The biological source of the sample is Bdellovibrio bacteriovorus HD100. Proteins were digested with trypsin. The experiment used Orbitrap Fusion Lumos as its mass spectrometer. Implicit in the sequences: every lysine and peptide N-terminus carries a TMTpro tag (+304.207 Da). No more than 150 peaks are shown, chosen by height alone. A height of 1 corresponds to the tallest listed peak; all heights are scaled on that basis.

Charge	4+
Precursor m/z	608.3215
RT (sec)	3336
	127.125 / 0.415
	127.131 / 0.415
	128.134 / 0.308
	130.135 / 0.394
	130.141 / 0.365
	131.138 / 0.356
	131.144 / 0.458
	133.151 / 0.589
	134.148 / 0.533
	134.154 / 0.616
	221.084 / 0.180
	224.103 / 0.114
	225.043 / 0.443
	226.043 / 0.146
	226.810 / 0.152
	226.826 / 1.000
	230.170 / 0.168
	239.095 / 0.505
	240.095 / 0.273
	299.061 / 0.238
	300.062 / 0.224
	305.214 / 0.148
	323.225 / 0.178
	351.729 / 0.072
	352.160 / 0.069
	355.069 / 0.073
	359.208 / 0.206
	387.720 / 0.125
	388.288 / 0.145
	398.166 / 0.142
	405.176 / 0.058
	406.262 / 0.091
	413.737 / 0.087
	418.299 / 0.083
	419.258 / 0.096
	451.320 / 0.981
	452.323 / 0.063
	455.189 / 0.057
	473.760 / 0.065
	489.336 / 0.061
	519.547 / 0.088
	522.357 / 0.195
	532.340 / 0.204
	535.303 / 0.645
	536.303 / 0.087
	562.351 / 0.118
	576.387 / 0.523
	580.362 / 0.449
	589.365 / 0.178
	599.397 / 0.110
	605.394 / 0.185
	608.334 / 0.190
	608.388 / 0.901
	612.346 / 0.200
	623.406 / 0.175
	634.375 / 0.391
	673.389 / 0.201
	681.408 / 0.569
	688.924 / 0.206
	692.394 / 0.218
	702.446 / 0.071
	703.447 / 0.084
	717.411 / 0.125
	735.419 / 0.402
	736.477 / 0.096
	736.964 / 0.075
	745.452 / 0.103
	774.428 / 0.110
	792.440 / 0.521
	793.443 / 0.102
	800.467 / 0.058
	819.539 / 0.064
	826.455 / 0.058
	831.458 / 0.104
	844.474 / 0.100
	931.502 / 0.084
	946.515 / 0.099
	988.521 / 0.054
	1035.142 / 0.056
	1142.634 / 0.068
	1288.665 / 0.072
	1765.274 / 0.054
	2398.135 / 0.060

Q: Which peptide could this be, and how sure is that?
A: TEVTGPGAGDVGPGSYTEK - 99%

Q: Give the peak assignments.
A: 127.125 tag reporter, 127.131 tag reporter, 128.134 tag reporter, 130.135 tag reporter, 130.141 tag reporter, 131.138 tag reporter, 131.144 tag reporter, 133.151 tag reporter, 134.148 tag reporter, 134.154 tag reporter, 305.214 tag ion, 398.166 int(PGAGD), 405.176 int(PGSY), 406.262 b_1, 413.737 y_4-H2O^2, 451.320 y_1, 452.323 y_1 13C, 535.303 b_2, 536.303 b_2 13C, 562.351 y_2-H2O, 580.362 y_2, 634.375 b_3, 681.408 y_3, 717.411 b_4-H2O, 735.419 b_4, 774.428 b_5-H2O, 792.440 b_5, 793.443 b_5 13C, 826.455 y_4-H2O, 844.474 y_4, 931.502 y_5, 946.515 b_7, 988.521 y_6, 1288.665 b_11

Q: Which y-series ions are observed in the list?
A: y1, y2, y3, y4, y5 and y6.

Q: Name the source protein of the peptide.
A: ABC-type organic solvent transporter, solute-binding periplasmic protein (Bd3120, Q6MIN3), residues 330 to 348.

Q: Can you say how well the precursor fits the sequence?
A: Since the calculated m/z is 608.3216, the error works out to -0.1 ppm.

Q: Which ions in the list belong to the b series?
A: b1, b2, b3, b4, b5, b7 and b11.